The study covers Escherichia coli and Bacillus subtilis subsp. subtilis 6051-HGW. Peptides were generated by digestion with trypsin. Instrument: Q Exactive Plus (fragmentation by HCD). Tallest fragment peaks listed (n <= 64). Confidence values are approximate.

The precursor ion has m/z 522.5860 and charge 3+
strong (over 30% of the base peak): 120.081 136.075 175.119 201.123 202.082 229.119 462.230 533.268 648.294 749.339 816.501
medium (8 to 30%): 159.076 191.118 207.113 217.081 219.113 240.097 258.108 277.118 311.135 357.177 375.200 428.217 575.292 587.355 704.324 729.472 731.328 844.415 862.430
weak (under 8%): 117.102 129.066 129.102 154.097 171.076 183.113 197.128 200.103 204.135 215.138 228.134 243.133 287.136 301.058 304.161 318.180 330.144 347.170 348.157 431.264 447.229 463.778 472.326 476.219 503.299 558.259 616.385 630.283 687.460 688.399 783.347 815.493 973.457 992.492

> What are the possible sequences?
VEQAFELTDASAER (prob. 99%)

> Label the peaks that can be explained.
120.08 is F immonium | 159.08 is int(AS) | 175.12 is y(1) | 191.12 is int(AF-CO) | 197.13 is int(LT-H2O) | 200.10 is int(QA) | 201.12 is a(2) | 215.14 is int(LT) | 217.08 is int(TD) | 219.11 is int(AF) | 229.12 is b(2) | 240.10 is int(EQ-H2O) | 243.13 is int(EL) | 258.11 is int(EQ) | 277.12 is int(FE) | 287.14 is y(2)-NH3 | 304.16 is y(2) | 330.14 is int(AFE-H2O) | 347.17 is int(QAF) | 348.16 is int(AFE) | 357.18 is b(3) | 375.20 is y(3) | 428.22 is b(4) | 462.23 is y(4) | 533.27 is y(5) | 558.26 is b(5)-NH3 | 630.28 is y(6)-H2O | 648.29 is y(6) | 704.32 is b(6) | 731.33 is y(7)-H2O | 749.34 is y(7) | 844.42 is y(8)-H2O | 862.43 is y(8) | 973.46 is y(9)-H2O
Likely interfering peptide: AYEDAETVTGVINGK (3+, m/z 522.93): 204.14 is y(2) | 318.18 is y(3) | 431.26 is y(4) | 587.36 is y(6) | 688.40 is y(7)